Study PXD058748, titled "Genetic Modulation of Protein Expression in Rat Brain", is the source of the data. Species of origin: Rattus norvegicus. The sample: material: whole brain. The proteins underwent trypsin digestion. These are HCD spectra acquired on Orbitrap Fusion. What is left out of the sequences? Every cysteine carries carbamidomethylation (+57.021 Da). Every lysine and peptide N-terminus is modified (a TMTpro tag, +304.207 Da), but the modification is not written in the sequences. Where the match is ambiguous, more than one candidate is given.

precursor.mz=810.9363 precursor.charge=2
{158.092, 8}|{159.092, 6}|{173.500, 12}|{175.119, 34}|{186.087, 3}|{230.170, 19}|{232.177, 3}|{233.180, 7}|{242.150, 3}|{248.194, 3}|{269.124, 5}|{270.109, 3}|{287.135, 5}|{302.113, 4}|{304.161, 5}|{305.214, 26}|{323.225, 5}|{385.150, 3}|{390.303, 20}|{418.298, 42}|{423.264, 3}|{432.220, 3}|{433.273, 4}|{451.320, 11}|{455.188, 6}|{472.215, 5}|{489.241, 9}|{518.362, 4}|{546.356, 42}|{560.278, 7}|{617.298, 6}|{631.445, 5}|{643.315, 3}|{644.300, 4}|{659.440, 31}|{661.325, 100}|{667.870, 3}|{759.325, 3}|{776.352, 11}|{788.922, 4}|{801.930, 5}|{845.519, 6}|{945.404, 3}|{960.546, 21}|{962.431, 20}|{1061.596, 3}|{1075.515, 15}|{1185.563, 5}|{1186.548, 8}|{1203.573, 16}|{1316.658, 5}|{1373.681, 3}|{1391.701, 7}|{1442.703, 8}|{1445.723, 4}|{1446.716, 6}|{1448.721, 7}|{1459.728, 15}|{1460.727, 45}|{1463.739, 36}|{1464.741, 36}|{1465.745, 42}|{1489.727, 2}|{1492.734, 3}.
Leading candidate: LQIWDTAGQER (prob. 0.50); or LQLWDTAGQER (prob. 0.40)
Leucine and isoleucine cannot be told apart here.
Neutral mass: 1619.858 Da
Assignments under the best match: 158.092 is y1-17 | 159.092 is immonium W | 175.119 is y1 | 186.087 is int GQ | 242.150 is int QI | 287.135 is y2-17 | 302.113 is int WD | 304.161 is y2 | 305.214 is whole tag | 390.303 is a1 | 418.298 is b1 | 432.220 is y3 | 472.215 is y4-17 | 489.241 is y4 | 518.362 is a2 | 546.356 is b2 | 560.278 is y5 | 631.445 is a3 | 643.315 is y6-18 | 644.300 is y6-17 | 659.440 is b3 | 661.325 is y6 | 759.325 is y7-17 | 776.352 is y7 | 801.930 is precursor-18^2 | 845.519 is b4 | 945.404 is y8-17 | 960.546 is b5 | 962.431 is y8 | 1061.596 is b6 | 1075.515 is y9 | 1185.563 is y10-18 | 1186.548 is y10-17 | 1203.573 is y10